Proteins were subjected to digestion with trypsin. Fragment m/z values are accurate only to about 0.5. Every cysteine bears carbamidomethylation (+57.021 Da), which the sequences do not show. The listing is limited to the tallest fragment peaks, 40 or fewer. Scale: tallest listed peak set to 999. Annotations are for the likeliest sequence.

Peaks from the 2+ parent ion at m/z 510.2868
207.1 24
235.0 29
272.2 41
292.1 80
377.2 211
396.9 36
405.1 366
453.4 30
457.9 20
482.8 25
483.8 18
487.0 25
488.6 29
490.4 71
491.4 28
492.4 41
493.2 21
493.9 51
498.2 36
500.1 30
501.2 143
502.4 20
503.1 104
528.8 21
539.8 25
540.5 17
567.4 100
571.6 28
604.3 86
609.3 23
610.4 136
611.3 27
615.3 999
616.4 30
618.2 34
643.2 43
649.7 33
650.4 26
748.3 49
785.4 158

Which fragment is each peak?
y2 +PR = 272.2, y5 +PFV = 615.3, y7 +GL = 785.4, b2 +AY = 235.0, b3 +G = 292.1, b4 +L = 405.1, b7 +PFV = 748.3, a2 = 207.1, a4 = 377.2, y5 13C = 616.4

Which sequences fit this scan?
1. AYGLPFVPR [0.99]

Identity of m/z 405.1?
Peak at m/z 405.1, assigned b4: the first 4 residues (AYGL), charge 1+.

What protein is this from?
Apical junction component 1 homolog (Ajm1, D3ZTF0, Rattus norvegicus), residues 351 to 359; the same sequence is also encoded elsewhere (other genes: 1).